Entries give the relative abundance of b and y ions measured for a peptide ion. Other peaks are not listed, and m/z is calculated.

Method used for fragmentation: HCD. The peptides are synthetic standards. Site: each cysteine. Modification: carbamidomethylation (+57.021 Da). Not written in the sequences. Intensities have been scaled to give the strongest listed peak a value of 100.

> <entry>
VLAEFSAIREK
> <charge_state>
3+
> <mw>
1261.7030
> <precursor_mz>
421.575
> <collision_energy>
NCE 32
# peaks
147.113(14) = y1 / 213.160(23) = b2 / 276.155(2) = y2 / 308.692(3) = y5(2+) / 352.208(11) = y6(2+) / 413.239(3) = b4 / 425.743(39) = y7(2+) / 432.257(19) = y3 /
490.264(13) = y8(2+) / 525.783(28) = y9(2+) / 545.341(27) = y4 / 582.325(8) = y10(2+) / 616.378(48) = y5 / 703.410(100) = y6 / 850.478(80) = y7 / 979.521(18) = y8 /
1050.558(8) = y9
//

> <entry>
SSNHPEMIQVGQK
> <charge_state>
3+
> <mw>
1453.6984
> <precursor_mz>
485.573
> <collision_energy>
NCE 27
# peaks
147.113(11) = y1 / 175.071(10) = b2 / 216.134(4) = y4(2+) / 275.171(5) = y2 / 280.164(3) = y5(2+) / 326.638(6) = b6(2+) / 332.193(45) = y3 / 336.706(5) = y6(2+) /
392.158(11) = b7(2+) / 426.173(16) = b4 / 431.261(68) = y4 / 448.700(6) = b8(2+) / 512.729(6) = b9(2+) / 515.273(11) = y9(2+) / 559.320(62) = y5 / 562.264(1) = b10(2+) /
583.803(6) = y10(2+) / 640.824(24) = y11(2+) / 652.269(36) = b6 / 672.404(22) = y6 / 684.340(26) = y12(2+) / 783.309(100) = b7 / 803.444(8) = y7 / 896.393(31) = b8 /
932.487(3) = y8 / 1024.452(10) = b9 / 1029.540(21) = y9
//

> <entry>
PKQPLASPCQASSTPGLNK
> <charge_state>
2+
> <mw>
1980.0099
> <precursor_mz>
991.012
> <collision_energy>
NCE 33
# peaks
147.113(2) = y1 / 226.155(55) = b2 / 261.156(20) = y2 / 354.214(100) = b3 / 374.240(3) = y3 / 528.314(87) = y5 / 564.350(11) = b5 / 629.362(14) = y6 /
630.306(10) = y12(2+) / 635.388(17) = b6 / 716.394(6) = y7 / 722.420(21) = b7 / 803.426(17) = y8 / 814.409(26) = y16(2+) / 874.463(13) = y9 / 878.438(7) = y17(2+) /
942.486(3) = y18(2+) / 1002.521(4) = y10 / 1162.552(3) = y11 / 1178.599(4) = b11 / 1259.605(52) = y12 / 1346.637(38) = y13 / 1417.674(15) = y14 / 1453.710(12) = b14 /
1627.811(34) = y16
//

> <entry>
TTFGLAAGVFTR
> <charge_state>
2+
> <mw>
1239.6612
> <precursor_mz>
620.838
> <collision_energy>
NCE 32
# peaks
175.119(3) = y1 / 203.103(18) = b2 / 276.167(2) = y2 / 407.193(10) = b4 / 423.235(9) = y3 / 520.277(3) = b5 / 522.303(5) = y4 / 579.325(46) = y5 /
591.314(1) = b6 / 650.362(68) = y6 / 721.399(100) = y7 / 834.483(25) = y8 / 891.505(76) = y9 / 1038.573(57) = y10 / 1139.621(1) = y11
//